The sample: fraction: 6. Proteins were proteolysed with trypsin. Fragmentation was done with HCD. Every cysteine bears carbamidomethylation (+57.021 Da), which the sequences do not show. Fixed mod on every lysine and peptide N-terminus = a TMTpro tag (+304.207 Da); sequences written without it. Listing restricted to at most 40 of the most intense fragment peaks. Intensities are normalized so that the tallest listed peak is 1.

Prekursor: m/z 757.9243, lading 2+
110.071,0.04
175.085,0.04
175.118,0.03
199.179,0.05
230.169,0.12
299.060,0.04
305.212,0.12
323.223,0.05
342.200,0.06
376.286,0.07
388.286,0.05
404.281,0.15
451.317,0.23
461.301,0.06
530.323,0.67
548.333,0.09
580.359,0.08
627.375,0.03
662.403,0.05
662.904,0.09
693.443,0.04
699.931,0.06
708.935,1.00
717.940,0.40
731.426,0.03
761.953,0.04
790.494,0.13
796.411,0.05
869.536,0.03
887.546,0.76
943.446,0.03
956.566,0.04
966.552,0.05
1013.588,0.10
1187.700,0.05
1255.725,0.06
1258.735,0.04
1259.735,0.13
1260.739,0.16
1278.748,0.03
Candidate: VGS(+79.97)PPLEK
Estimated confidence: 99%
Alternatives: none
Mods: phosphorylation on S3
Chemical formula: C53[13C]14H114N11[15N]4O21P
Calculated mass: 1513.8402 Da
Intensity explained: 67%
Backbone bonds with an ion: 7 of 7
Precursor neutral mass: 1513.834 Da
Order not fixed by the main ion series: none
Labelled peaks:
y1 451.317
y2 580.359
y3 693.443
y4 790.494
y5 887.546
b1 404.281
b2 461.301
y5-H2O 869.536
y6-H3PO4 956.566
y7-H3PO4 1013.588
b3-H3PO4 530.323
b4-H3PO4 627.375
b7-H3PO4 966.552
a1 376.286
precursor-H3PO4++ 708.935
intact tag 305.212